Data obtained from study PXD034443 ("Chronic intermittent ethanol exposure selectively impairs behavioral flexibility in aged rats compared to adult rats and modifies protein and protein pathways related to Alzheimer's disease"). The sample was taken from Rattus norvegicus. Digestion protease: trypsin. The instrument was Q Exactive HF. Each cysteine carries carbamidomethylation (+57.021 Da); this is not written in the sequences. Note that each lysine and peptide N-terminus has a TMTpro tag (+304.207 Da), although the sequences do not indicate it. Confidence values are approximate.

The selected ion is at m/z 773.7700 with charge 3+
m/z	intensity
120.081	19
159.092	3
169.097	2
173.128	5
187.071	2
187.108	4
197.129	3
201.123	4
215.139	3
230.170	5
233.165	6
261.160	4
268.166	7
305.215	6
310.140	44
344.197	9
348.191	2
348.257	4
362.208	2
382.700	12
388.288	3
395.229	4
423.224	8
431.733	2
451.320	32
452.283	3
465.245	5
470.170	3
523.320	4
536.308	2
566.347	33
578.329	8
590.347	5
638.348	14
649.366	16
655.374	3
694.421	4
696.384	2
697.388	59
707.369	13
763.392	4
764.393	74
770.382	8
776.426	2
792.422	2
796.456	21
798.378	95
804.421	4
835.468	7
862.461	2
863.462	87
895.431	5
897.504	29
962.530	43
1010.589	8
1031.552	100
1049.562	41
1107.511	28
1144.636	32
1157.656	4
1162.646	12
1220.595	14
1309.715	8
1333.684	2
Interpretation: CIADVVSLFITVMDK - 99%
PTMs: only the fixed ones; Calculated monoisotopic mass: 2318.2875 Da; Intensity explained: 69%; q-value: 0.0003; Measured neutral mass: 2318.288 Da
Fragment assignments:
m/z 120.081: imm(F)
m/z 169.097: internal-VS-18
m/z 173.128: internal-SL-28
m/z 187.071: internal-AD
m/z 187.108: internal-VS
m/z 197.129: internal-IT-18
m/z 201.123: internal-SL
m/z 215.139: internal-IT
m/z 233.165: internal-LF-28
m/z 261.160: internal-LF
m/z 305.215: cleaved tag
m/z 344.197: internal-FIT-18
m/z 348.191: internal-SLF
m/z 362.208: internal-FIT
m/z 451.320: y1
m/z 465.245: b1
m/z 566.347: y2
m/z 578.329: b2
m/z 649.366: b3
m/z 697.388: y3
m/z 764.393: b4
m/z 796.456: y4
m/z 835.468: a5
m/z 863.462: b5
m/z 897.504: y5
m/z 962.530: b6
m/z 1010.589: y6
m/z 1031.552: b7-18
m/z 1049.562: b7
m/z 1144.636: b8-18
m/z 1157.656: y7
m/z 1162.646: b8
m/z 1309.715: b9